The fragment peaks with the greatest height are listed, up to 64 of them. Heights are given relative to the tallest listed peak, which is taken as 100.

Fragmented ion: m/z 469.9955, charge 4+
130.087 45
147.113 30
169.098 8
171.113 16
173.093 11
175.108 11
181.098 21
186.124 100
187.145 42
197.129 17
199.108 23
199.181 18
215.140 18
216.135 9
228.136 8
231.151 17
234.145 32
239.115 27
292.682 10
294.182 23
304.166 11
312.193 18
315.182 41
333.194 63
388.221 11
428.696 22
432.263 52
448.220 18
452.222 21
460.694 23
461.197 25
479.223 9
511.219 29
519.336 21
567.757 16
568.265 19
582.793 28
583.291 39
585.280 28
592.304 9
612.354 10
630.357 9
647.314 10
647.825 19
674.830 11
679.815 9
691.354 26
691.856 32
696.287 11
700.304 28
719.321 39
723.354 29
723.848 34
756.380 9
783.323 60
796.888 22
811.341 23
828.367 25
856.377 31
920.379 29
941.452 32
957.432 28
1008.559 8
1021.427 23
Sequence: VGKFPTLLTHSEDM(+15.99)ASK
Match confidence: confident, 99%
Runners-up: none
Mods: oxidation on M14
Explained intensity: 50%
Bond coverage: 12 of 16
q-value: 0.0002
Precursor neutral mass: 1875.953 Da
Peak labels: 130.087 [y1-NH3]; 147.113 [y1]; 216.135 [y2-H2O]; 234.145 [y2]; 294.182 [internal-PTL-H2O]; 312.193 [internal-PTL]; 333.194 [internal-GKF]; 388.221 [y4-CH4SO]; 428.696 [y8-CH4SO 2+]; 432.263 [b4]; 452.222 [y4]; 460.694 [y8 2+]; 461.197 [y8 2+ isotope]; 511.219 [y9 2+]; 567.757 [y10 2+]; 612.354 [b6-H2O]; 630.357 [b6]; 674.830 [y12 2+]; 691.354 [y13-CH4SO 2+]; 691.856 [y13-CH4SO 2+ isotope]; 696.287 [y6]; 719.321 [y7-CH4SO]; 723.354 [y13 2+]; 783.323 [y7]; 796.888 [y14 2+]; 856.377 [y8-CH4SO]; 920.379 [y8]; 957.432 [y9-CH4SO]; 1021.427 [y9]

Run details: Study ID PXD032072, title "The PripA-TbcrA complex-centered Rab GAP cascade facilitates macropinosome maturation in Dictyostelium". Sample: Dictyostelium discoideum. Digest: trypsin. Run on Q Exactive, fragmented with HCD.